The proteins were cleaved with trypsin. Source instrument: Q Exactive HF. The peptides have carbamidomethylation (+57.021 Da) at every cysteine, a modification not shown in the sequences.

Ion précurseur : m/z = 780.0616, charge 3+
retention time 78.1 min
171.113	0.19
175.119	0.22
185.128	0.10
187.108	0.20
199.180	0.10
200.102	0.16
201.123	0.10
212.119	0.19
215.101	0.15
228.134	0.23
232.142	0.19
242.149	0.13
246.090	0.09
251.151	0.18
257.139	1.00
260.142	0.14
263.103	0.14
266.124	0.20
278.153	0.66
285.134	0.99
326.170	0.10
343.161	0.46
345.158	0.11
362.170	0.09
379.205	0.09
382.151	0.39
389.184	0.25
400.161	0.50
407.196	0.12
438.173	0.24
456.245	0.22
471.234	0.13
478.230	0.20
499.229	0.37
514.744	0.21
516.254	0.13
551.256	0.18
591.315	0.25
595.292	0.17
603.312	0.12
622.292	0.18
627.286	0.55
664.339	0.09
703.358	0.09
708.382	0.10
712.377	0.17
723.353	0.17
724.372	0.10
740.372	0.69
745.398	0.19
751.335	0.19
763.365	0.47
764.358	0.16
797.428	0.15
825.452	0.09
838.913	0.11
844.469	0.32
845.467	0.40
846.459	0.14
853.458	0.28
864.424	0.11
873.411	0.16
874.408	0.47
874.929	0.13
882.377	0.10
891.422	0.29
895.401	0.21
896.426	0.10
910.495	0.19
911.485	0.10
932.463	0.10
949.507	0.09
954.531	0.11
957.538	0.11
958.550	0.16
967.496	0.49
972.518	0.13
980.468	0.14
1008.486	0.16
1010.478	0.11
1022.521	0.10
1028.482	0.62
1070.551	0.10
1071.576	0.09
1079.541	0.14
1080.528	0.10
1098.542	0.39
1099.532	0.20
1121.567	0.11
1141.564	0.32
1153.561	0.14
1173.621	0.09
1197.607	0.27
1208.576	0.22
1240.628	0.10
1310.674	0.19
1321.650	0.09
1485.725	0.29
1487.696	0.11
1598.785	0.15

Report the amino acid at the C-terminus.
K, lysine.

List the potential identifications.
HFDVQLIGGMVLHQGDIAEMK - secure, 99%

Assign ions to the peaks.
278.153 y2 | 407.196 y3 | 478.230 y4 | 591.315 y5 | 763.365 y7 | 891.422 y8 | 1028.482 y9 | 514.744 y9²⁺ | 1141.564 y10 | 1240.628 y11 | 1485.725 y14 | 285.134 b2 | 400.161 b3 | 499.229 b4 | 627.286 b5 | 740.372 b6 | 853.458 b7 | 967.496 b9 | 1098.542 b10 | 1197.607 b11 | 724.372 b13²⁺ | 260.142 y2-H2O | 389.184 y3-H2O | 345.158 y6-NH3²⁺ | 873.411 y8-H2O | 1010.478 y9-H2O | 382.151 b3-H2O | 1080.528 b10-H2O | 257.139 a2 | 471.234 a4 | 712.377 a6 | 1070.551 a10 | 171.113 IG internal | 185.128 IA internal | 187.108 DV-CO internal | 215.101 DV internal | 228.134 VQ internal | 242.149 QL internal | 246.090 GGM internal | 251.151 LH internal | 263.103 FD internal | 266.124 HQ internal | 343.161 DVQ internal | 362.170 FDV internal | 438.173 HQGD internal | 456.245 DVQL internal